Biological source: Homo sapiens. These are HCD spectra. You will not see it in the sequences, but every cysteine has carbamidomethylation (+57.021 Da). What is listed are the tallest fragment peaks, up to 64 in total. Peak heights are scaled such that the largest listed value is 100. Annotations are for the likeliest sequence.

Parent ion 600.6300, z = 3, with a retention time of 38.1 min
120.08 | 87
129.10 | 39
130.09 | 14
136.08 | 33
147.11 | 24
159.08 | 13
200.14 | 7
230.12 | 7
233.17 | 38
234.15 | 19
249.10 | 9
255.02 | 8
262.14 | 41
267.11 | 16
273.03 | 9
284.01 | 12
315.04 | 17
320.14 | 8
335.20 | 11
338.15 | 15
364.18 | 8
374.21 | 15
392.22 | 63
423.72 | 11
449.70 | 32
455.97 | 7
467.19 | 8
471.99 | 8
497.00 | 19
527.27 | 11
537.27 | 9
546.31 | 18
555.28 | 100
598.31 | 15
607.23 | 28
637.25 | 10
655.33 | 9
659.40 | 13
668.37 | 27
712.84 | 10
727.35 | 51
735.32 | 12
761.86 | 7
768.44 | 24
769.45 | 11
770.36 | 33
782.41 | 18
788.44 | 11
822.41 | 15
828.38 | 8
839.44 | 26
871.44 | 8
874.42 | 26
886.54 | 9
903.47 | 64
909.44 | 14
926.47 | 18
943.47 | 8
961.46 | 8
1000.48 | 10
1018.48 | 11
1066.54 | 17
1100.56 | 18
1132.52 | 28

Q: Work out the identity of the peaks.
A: y1+ +K at 147.11, y2+ +S at 234.15, y3+ +T at 335.20, y4+ +G at 392.22, y5+ +Y at 555.28, y6+ +L at 668.37, y7+ +N at 782.41, y8+ +G at 839.44, y9+ +S at 926.47, y10++ +F at 537.27, y14++ at 770.36, b4+ at 527.27, b5+ +A at 598.31, b6+ +E at 727.35, b6++ at 364.18, b7+ +F at 874.42, b8+ +S at 961.46, b9+ +G at 1018.48, b10+ +N at 1132.52, y1-H2O+ at 129.10, y1-NH3+ at 130.09, y4-H2O+ at 374.21, y8-NH3+ at 822.41, y9-NH3+ at 909.44, y14-NH3++ at 761.86, a2+ at 233.17, internal GT at 159.08, internal EH-H2O at 249.10, internal EH at 267.11, internal EHA-H2O at 320.14, internal EHA at 338.15, F immonium at 120.08, Y immonium at 136.08

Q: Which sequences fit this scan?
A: FIEHAEFSGNLYGTSK
ID confidence: high

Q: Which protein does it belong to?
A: Guanylate kinase (GUK1, Q16774), residues 70 to 85.

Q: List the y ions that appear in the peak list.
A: y1, y2, y3, y4, y5, y6, y7, y8, y9, y10 and y14.